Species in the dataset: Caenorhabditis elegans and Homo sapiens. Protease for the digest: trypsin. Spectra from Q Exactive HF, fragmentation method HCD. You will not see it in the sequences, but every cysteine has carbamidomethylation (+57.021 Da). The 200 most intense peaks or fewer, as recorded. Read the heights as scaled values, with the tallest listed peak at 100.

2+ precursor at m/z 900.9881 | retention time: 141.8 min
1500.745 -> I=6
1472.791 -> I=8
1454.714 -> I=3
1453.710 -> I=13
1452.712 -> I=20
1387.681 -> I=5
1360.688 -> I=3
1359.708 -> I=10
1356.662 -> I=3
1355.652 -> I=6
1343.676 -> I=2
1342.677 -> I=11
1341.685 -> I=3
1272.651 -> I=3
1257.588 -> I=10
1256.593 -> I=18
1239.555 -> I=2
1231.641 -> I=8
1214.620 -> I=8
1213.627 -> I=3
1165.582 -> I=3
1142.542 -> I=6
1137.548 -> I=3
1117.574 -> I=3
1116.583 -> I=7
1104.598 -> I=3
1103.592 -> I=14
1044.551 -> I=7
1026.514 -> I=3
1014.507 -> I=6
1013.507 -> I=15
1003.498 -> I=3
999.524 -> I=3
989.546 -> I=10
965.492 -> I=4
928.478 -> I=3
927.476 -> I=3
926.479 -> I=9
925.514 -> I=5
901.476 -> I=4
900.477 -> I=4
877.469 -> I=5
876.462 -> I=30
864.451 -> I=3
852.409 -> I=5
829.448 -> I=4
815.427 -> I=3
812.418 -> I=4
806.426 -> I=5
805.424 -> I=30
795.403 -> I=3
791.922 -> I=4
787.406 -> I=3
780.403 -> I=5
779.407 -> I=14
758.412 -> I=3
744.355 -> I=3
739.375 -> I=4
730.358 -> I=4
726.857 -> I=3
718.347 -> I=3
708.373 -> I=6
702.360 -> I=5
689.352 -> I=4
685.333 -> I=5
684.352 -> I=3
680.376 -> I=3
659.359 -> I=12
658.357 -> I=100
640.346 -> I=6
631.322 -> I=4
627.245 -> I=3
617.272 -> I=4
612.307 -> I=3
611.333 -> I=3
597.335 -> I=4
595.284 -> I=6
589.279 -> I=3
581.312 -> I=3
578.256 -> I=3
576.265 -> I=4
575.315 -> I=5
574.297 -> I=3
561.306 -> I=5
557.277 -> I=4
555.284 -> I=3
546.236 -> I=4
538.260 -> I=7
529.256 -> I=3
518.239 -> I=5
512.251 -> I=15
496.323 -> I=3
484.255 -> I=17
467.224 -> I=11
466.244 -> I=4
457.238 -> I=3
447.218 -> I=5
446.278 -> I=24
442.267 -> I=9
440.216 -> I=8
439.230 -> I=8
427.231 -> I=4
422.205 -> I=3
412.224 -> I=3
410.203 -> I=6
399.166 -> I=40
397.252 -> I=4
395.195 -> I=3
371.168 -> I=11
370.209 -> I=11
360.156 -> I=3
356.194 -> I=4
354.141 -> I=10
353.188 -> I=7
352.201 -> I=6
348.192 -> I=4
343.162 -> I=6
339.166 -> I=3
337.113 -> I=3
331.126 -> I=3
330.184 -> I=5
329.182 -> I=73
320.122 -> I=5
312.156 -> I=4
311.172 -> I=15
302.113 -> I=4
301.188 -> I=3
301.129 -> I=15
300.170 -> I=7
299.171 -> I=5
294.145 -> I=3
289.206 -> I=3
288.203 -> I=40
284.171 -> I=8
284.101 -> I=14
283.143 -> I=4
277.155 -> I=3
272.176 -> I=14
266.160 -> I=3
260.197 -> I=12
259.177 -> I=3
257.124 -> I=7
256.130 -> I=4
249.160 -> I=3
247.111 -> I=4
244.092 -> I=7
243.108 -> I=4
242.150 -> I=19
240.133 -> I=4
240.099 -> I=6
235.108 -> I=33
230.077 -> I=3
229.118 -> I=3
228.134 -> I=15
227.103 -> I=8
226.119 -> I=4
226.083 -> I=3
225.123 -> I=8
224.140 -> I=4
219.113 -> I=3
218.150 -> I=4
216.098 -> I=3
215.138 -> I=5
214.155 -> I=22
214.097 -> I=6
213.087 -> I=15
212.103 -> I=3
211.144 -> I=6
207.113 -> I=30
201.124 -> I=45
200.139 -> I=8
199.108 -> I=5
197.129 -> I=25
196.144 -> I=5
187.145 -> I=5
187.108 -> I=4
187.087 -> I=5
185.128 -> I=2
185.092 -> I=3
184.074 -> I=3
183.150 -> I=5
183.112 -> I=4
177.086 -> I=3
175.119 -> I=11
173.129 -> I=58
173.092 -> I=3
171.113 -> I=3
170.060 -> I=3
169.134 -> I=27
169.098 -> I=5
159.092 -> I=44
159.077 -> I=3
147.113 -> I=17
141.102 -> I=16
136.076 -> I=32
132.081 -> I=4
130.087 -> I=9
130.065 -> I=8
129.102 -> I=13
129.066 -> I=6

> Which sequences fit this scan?
TVQIQQNIAFPDWIK
Probability: 0.99
Competing matches: none close

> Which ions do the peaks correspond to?
* 129.102 = y1-H2O
* 130.087 = y1-NH3
* 147.113 = y1
* 159.092 = Imm-W
* 173.129 = a2
* 183.112 = b2-H2O
* 185.092 = internal PD-CO
* 185.128 = internal IA
* 200.139 = internal VQ-CO
* 201.124 = b2
* 213.087 = internal PD
* 214.155 = internal QI-CO
* 219.113 = internal AF
* 228.134 = internal VQ
* 242.150 = internal QI
* 243.108 = internal QN
* 257.124 = internal QQ
* 260.197 = y2
* 272.176 = internal WI-CO
* 299.171 = internal NIA
* 300.170 = internal WI
* 301.188 = a3
* 302.113 = internal DW
* 311.172 = b3-H2O
* 312.156 = b3-NH3
* 329.182 = b3
* 330.184 = b3+i
* 356.194 = internal QNI
* 360.156 = internal FPD
* 370.209 = internal QIQ
* 371.168 = internal QQN
* 399.166 = internal PDW
* 427.231 = internal QNIA
* 442.267 = b4
* 446.278 = y3
* 484.255 = internal IQQN
* 512.251 = internal PDWI
* 546.236 = internal FPDW
* 561.306 = y4
* 640.346 = y5-H2O
* 658.357 = y5
* 659.359 = y5+i
* 680.376 = b6-H2O
* 791.922 = y13-H2O²⁺
* 795.403 = b7-NH3
* 805.424 = y6
* 806.426 = y6+i
* 876.462 = y7
* 877.469 = y7+i
* 925.514 = b8
* 989.546 = y8
* 1103.592 = y9
* 1104.598 = y9+i
* 1213.627 = y10-H2O
* 1214.620 = y10-NH3
* 1231.641 = y10
* 1341.685 = y11-H2O
* 1342.677 = y11-NH3
* 1343.676 = y11-NH3+i
* 1359.708 = y11
* 1472.791 = y12
Apparently also in the isolation window: AYLPVNESFGFTADLR [z=2] - y1 175.119, b2 235.108, y2 288.203, b3 348.192, y5 575.315, y7 779.407, y8 926.479, y9 1013.507, y10 1142.542, y11 1256.593, y12 1355.652, y13 1452.712